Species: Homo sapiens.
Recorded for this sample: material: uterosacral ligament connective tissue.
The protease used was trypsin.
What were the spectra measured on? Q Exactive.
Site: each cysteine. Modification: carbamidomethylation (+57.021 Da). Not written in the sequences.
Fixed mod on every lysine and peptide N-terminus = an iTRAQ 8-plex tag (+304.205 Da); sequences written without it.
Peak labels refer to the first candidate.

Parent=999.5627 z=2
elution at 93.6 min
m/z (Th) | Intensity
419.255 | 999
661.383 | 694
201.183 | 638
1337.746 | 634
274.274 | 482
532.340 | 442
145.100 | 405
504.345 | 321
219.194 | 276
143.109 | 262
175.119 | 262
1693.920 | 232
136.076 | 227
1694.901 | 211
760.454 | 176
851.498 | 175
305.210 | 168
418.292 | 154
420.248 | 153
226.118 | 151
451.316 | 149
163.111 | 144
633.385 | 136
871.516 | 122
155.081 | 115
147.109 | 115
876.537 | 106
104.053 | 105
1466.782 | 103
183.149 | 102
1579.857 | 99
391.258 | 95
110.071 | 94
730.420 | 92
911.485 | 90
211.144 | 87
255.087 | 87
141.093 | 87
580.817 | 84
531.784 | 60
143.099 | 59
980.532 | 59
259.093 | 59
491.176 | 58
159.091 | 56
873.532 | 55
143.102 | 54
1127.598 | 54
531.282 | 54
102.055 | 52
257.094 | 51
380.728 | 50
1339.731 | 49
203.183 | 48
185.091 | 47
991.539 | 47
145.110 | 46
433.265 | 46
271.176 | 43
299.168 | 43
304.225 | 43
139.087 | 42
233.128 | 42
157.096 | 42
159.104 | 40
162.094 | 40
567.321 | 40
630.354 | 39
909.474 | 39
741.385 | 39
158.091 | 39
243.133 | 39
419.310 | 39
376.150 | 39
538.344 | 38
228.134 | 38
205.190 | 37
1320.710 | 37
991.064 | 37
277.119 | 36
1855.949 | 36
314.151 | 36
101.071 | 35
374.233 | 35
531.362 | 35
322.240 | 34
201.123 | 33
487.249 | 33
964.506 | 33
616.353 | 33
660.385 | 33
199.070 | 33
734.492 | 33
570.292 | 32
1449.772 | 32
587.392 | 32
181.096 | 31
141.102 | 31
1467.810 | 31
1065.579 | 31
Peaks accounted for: 175.119 [y(1)] | 587.392 [y(5)] | 851.498 [y(7)] | 980.532 [y(8)] | 1127.598 [y(9)] | 1337.746 [y(11)] | 1466.782 [y(12)] | 1579.857 [y(13)] | 419.255 [b(1)] | 532.340 [b(2)] | 661.383 [b(3)] | 871.516 [b(5)] | 158.091 [y(1)-17] | 271.176 [y(2)-17] | 1320.710 [y(11)-17] | 1449.772 [y(12)-17] | 1693.920 [b(12)-17] | 391.258 [a(1)] | 504.345 [a(2)] | 633.385 [a(3)] | 991.064 [parent-17^2] | 183.149 [internal-PL-28] | 201.123 [internal-LS] | 211.144 [internal-PL] | 243.133 [internal-LE] | 277.119 [internal-FE] | 102.055 [imm E] | 136.076 [imm Y] | 305.210 [cleaved tag]
Putative peptide: NLEPLFETYLSVLR - near certain
Mods: only the fixed ones
Elemental formula: C86[13C]7H148N21[15N]O26
Calculated mass: 1997.1140 Da
Precursor mass error: -1.6 ppm
Explained intensity: 46%
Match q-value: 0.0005
Measured neutral mass: 1997.111 Da
Residues whose order the peaks leave open: P4-L5, T8-Y9, L10-L13